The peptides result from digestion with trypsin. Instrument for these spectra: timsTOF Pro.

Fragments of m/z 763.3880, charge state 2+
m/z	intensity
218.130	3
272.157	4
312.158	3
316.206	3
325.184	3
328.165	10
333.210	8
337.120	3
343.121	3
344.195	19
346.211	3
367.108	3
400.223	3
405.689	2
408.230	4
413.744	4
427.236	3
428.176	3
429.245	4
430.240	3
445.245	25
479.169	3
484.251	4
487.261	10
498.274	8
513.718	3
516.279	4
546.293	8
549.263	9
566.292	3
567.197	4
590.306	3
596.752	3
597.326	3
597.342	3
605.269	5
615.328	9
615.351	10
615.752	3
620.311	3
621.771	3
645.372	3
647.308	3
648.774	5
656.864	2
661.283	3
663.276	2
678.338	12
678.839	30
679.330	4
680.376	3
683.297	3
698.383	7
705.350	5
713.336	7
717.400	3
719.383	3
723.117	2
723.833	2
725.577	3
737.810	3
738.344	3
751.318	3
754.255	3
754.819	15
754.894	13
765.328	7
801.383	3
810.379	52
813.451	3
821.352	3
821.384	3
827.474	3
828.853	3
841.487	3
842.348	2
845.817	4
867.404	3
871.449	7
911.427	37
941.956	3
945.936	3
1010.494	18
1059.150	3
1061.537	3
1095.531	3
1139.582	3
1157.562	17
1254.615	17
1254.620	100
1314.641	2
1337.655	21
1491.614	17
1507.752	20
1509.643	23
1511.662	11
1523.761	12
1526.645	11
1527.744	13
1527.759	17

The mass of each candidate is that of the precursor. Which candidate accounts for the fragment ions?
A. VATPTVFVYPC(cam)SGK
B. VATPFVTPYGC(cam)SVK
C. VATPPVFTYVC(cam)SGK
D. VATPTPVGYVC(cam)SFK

The answer is VATPFVTPYGC(cam)SVK, option B.

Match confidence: 99%
Fragment annotation: 272.157 b3; 333.210 y3; 344.195 PFV internal; 405.689 y7(2+); 445.245 TPFV internal; 498.274 b5-18; 516.279 b5; 597.342 b6-18; 615.351 b6; 678.338 y12(2+); 698.383 b7-18; 705.350 y13-17(2+); 713.336 y6; 810.379 y7; 813.451 b8; 911.427 y8; 1010.494 y9; 1157.562 y10; 1254.620 y11; 1337.655 y12-18